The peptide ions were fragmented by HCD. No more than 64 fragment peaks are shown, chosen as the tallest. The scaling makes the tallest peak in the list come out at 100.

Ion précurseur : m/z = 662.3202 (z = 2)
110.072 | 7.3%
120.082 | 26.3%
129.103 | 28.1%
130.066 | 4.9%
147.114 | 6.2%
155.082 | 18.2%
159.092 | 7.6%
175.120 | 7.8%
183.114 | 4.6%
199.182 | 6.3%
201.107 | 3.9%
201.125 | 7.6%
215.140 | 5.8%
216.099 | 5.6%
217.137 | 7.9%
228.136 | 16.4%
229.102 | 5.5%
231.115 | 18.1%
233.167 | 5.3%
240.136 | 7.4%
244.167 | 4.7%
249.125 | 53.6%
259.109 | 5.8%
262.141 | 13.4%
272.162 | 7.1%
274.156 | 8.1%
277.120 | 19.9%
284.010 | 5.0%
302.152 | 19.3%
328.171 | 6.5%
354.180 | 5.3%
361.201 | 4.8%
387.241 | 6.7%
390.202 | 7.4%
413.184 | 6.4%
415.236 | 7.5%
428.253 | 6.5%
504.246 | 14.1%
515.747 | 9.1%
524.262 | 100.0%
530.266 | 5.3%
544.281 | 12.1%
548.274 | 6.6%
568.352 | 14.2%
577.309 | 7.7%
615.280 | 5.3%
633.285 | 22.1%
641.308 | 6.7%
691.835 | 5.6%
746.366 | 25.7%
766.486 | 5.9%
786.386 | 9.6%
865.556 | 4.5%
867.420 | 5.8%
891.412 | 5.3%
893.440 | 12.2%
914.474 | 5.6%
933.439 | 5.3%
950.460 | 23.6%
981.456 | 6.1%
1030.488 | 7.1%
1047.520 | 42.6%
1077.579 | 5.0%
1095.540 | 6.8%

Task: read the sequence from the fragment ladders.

Precursor record: m/z 662.3202 | charge 2+ | neutral mass 1322.626 Da.

y series | from C-terminus | start H2O + H+ (19.018):
y2 262.141: +243.123 = tentatively D + K, or R + S, order unknown
y3 390.202: +128.061 = Q
y4 504.246: +114.044 = N
y5 633.285: +129.039 = E
y6 746.366: +113.081 = L/I
y7 893.440: +147.074 = F
y8 950.460: +57.020 = G
y9 1047.520: +97.060 = P
Remaining mass between the last y ion and MH+: 276.11 = tentatively E + F, order unknown

Putting the steps together: <gap 276.11>PGFLENQ<gap 243.123>. This is not a full sequence. L stands for leucine or isoleucine, which have the same mass.

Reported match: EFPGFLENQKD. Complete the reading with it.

- EF: calculated 276.111, observed 276.11
- KD: calculated 243.122, observed 243.123
Peptide mass: 1322.614 Da (calculated).

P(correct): 0.99
Ion assignments:
| m/z | ion |
|---|---|
| 120.082 | F immonium |
| 155.082 | PG internal |
| 249.125 | a2 |
| 259.109 | b2-H2O |
| 262.141 | y2 |
| 277.120 | b2 |
| 302.152 | FPG internal |
| 390.202 | y3 |
| 413.184 | b4-H2O |
| 415.236 | PGFL internal |
| 504.246 | y4 |
| 515.747 | y9-NH3++ |
| 524.262 | y9++ |
| 544.281 | PGFLE internal |
| 615.280 | y5-H2O |
| 633.285 | y5 |
| 746.366 | y6 |
| 893.440 | y7 |
| 933.439 | y8-NH3 |
| 950.460 | y8 |
| 1030.488 | y9-NH3 |
| 1047.520 | y9 |